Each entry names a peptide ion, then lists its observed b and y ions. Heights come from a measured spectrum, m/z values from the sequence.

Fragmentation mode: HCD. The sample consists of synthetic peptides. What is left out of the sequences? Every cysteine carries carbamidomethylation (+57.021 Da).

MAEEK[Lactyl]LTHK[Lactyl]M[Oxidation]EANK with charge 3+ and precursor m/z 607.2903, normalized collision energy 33
131.081	5	y(2)++
147.113	72	y(1)
203.085	66	b(2)
261.156	100	y(2)
332.127	14	b(3)
332.193	27	y(3)
461.170	3	b(4)
461.235	12	y(4)
473.227	20	y(7)++
523.750	20	y(8)++
580.292	16	y(9)++
608.271	15	y(5)
661.286	2	b(5)
680.350	36	y(10)++
744.872	38	y(11)++
774.370	3	b(6)
808.387	29	y(6)
809.393	64	y(12)++
844.912	70	y(13)++
945.446	27	y(7)
1046.494	43	y(8)
1159.578	20	y(9)
1359.694	5	y(10)
1488.736	2	y(11)

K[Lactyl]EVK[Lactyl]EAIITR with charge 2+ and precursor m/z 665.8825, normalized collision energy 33
175.119	17	y(1)
276.167	14	y(2)
330.166	50	b(2)
389.251	21	y(3)
429.234	29	b(3)
451.769	4	y(7)++
501.303	4	y(8)++
502.335	12	y(4)
573.372	31	y(5)
629.350	4	b(4)
702.414	58	y(6)
829.430	3	b(6)
902.531	71	y(7)
1001.599	100	y(8)
1130.642	30	y(9)

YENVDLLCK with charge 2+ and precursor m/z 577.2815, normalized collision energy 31
147.113	92	y(1)
293.113	73	b(2)
307.143	76	y(2)
374.207	9	y(6)++
407.156	22	b(3)
420.228	45	y(3)
506.225	2	b(4)
533.312	56	y(4)
621.251	6	b(5)
648.339	69	y(5)
734.336	10	b(6)
747.407	37	y(6)
847.420	2	b(7)
861.450	100	y(7)
990.492	26	y(8)

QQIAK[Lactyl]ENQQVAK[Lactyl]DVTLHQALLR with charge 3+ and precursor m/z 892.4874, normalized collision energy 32
175.119	70	y(1)
257.124	89	b(2)
369.224	10	y(6)++
370.208	61	b(3)
401.287	16	y(3)
425.767	8	y(7)++
441.246	23	b(4)
472.324	13	y(4)
476.290	2	y(8)++
525.825	19	y(9)++
583.338	36	y(10)++
600.383	47	y(5)
641.362	1	b(5)
683.396	11	y(11)++
718.915	28	y(12)++
737.442	100	y(6)
768.449	52	y(13)++
832.478	13	y(14)++
850.526	29	y(7)
862.944	10	b(14)++
884.447	19	b(7)
896.507	12	y(15)++
951.573	43	y(8)
953.529	29	y(16)++
1018.050	37	y(17)++
1038.540	2	b(17)++
1050.642	39	y(9)
1118.108	26	y(18)++
1140.564	11	b(9)
1153.627	37	y(19)++
1165.669	22	y(10)
1194.630	3	b(20)++
1210.169	11	y(20)++
1239.633	1	b(10)
1365.785	22	y(11)
1436.822	37	y(12)
1510.786	1	b(12)
1535.890	13	y(13)

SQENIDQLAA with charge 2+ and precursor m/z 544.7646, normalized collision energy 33
161.092	100	y(2)
216.098	70	b(2)
274.176	8	y(3)
345.140	22	b(3)
459.183	64	b(4)
572.267	85	b(5)
630.346	4	y(6)
687.294	55	b(6)
815.353	92	b(7)
928.437	20	b(8)

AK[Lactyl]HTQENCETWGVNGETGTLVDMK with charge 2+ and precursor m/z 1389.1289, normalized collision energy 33
147.113	37	y(1)
278.153	100	y(2)
393.180	76	y(3)
409.219	82	b(3)
492.249	36	y(4)
510.267	39	b(4)
605.333	39	y(5)
638.326	14	b(5)
763.402	45	y(7)
767.368	29	b(6)
864.450	34	y(8)
881.411	23	b(7)
1050.514	35	y(10)
1164.557	25	y(11)
1193.042	25	b(21)++
1320.646	21	y(13)

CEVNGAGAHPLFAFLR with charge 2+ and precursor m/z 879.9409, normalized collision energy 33
175.119	25	y(1)
288.203	6	y(2)
290.081	56	b(2)
389.149	17	b(3)
435.271	6	y(3)
506.309	12	y(4)
628.849	8	y(12)++
653.377	9	y(5)
685.870	6	y(13)++
735.404	4	y(14)++
766.461	8	y(6)
863.514	100	y(7)
896.368	11	b(9)
1000.573	33	y(8)
1071.610	10	y(9)
1128.631	42	y(10)
1199.668	11	y(11)
1256.690	25	y(12)
1370.733	31	y(13)
1469.801	9	y(14)

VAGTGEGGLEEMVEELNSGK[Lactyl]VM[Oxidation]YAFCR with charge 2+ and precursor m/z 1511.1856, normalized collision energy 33
175.119	100	y(1)
572.267	26	b(7)
629.289	25	b(8)
1131.499	30	b(12)

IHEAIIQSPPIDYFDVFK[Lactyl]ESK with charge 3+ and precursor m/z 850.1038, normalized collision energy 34
147.113	62	y(1)
234.145	25	y(2)
251.150	47	b(2)
339.203	24	b(6)++
380.193	53	b(3)
451.230	85	b(4)
563.304	80	y(4)
564.314	100	b(5)
677.398	66	b(6)
710.372	46	y(5)
805.457	28	b(7)
809.440	33	y(6)
828.911	44	y(13)++
924.467	38	y(7)
1071.536	45	y(8)
1349.626	28	y(10)
1559.763	26	y(12)

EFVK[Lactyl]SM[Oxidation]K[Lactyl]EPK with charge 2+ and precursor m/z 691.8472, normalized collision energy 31
147.113	22	y(1)
244.166	99	y(2)
277.118	77	b(2)
373.208	8	y(3)
376.187	16	b(3)
405.689	1	b(6)++
504.258	36	y(7)++
505.747	1	b(7)++
553.792	19	y(8)++
573.324	16	y(4)
618.794	2	b(9)++
627.326	6	y(9)++
663.335	3	b(5)
720.360	19	y(5)
807.392	100	y(6)
810.370	1	b(6)
1007.508	69	y(7)
1010.486	1	b(7)
1106.576	31	y(8)
1139.529	2	b(8)

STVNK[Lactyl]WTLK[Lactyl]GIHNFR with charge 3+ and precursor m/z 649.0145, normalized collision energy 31
175.119	100	y(1)
189.087	86	b(2)
287.148	24	y(4)++
322.187	24	y(2)
402.198	15	b(4)
436.230	32	y(3)
472.259	27	y(7)++
528.801	14	y(8)++
573.289	63	y(4)
579.325	53	y(9)++
602.314	21	b(5)
630.335	2	b(10)++
672.365	67	y(10)++
686.373	14	y(5)
743.395	97	y(6)
772.423	53	y(11)++
788.394	3	b(6)
812.428	23	b(13)++
829.444	15	y(12)++
878.978	20	y(13)++
943.511	58	y(7)
1056.595	48	y(8)
1157.643	28	y(9)
1343.722	15	y(10)
1543.838	1	y(11)